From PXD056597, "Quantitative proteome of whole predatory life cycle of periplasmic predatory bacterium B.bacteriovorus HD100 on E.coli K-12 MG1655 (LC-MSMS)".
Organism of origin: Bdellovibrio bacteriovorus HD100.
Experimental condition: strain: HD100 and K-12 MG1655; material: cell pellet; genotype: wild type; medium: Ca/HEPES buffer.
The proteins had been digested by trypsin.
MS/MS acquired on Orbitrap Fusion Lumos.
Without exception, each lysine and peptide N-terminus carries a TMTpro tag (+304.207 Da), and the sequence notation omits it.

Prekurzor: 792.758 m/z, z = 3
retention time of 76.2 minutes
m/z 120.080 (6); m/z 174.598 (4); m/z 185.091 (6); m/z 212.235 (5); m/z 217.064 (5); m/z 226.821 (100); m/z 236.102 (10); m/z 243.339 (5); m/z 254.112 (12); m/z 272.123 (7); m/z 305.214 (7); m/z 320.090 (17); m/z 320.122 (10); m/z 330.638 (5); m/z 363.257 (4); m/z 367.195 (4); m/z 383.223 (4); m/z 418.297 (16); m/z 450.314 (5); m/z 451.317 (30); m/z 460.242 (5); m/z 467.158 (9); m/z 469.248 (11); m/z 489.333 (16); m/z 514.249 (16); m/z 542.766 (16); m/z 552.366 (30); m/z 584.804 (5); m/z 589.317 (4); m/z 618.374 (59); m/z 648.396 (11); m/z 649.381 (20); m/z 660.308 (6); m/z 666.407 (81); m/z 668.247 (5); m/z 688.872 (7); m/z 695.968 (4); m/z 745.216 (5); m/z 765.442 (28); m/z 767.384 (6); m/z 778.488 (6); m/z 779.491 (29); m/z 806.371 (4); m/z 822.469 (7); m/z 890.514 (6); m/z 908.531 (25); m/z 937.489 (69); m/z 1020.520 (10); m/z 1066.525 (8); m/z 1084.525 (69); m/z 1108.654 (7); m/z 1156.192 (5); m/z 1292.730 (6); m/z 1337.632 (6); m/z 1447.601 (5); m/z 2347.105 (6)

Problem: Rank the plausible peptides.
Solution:
#1 LAEFGDM[+15.9949]PSSLEINTK: very high

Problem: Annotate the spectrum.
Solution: y3 (666.407), b6 (937.489), b7 (1084.525), b3 (618.374), y1 (451.317), y2 (552.366), y4 (779.491), b4 (765.442), y5 (908.531), y3-17 (649.381), int GDM[+15.9949] (320.090), b1 (418.297), int PSSLE (514.249), b2 (489.333), int PSS-18 (254.112), y3-18 (648.396), int FGD (320.122), b7-64 (1020.520), int FGDM[+15.9949] (467.158), whole tag (305.214), b5 (822.469), y7 (1108.654), int PSS (272.123), y5-18 (890.514), b10-18 (1337.632), y9 (1292.730), int PS (185.091), Imm-F (120.080)

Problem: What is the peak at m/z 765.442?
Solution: That peak, m/z 765.442, is b4: the first 4 residues (LAEF), charge 1+.

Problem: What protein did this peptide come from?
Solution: Pyruvate dehydrogenase E1 component (ace, Q6MQR6), residues 430 to 445.

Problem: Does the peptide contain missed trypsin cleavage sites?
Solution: No missed sites.

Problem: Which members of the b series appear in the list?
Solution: b1, b2, b3, b4, b5, b6 and b7.